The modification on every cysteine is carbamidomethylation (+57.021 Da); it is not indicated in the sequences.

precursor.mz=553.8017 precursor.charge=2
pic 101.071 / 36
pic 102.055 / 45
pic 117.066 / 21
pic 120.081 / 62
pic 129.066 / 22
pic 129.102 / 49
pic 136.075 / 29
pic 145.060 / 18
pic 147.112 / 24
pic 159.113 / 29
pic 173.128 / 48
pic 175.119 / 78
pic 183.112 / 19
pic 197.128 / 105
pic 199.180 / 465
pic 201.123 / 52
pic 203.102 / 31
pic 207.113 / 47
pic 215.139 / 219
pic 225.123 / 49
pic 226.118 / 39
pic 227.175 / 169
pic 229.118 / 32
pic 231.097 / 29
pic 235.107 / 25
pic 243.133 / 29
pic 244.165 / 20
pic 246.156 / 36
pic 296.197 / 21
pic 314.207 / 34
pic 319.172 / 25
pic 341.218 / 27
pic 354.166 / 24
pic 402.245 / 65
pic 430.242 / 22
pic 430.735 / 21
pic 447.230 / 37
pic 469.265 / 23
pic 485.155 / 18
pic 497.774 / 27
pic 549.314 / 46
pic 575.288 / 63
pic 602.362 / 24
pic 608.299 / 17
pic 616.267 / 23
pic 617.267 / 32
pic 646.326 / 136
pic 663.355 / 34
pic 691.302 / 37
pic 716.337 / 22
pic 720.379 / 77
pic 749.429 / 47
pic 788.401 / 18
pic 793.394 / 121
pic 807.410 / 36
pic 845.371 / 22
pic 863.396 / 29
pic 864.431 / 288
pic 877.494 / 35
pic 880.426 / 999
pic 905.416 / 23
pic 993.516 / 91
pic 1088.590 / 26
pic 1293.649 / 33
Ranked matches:
1. IISFAQQGSR (near certain)
PTMs: none
Molecular formula: C48H79N15O15
Backbone bonds with an ion: 8 of 9
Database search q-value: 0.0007
Residues whose order the peaks leave open: G8-S9
Interpreted peaks: 880.426 [y8] | 199.180 [a2] | 227.175 [b2] | 646.326 [y6] | 793.394 [y7] | 993.516 [y9] | 175.119 [y1] | 575.288 [y5] | 120.081 [imm. F] | 201.123 [IS internal] | 173.128 [IS-CO internal] | 207.113 [SF-CO internal] | 447.230 [y4] | 101.071 [imm. Q] | 314.207 [b3] | 863.396 [y8-NH3] | 319.172 [y3] | 235.107 [SF internal] | 117.066 [GS-CO internal] | 296.197 [b3-H2O] | 183.112 [IS-H2O internal] | 145.060 [GS internal]

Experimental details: Organism: Nicotiana benthamiana. Recorded for this sample: material: leaf nuclear fractions and isolated Cajal bodies; extract: fluorescence-activated sorted nuclei and particles, crosslink reversed; method: label-free, Orbitrap Exploris 480, top20 HCD; pooled peak list. The enzyme used for digestion was trypsin. Fragment m/z values are singly charged equivalents where a charge could be assigned, and as recorded otherwise.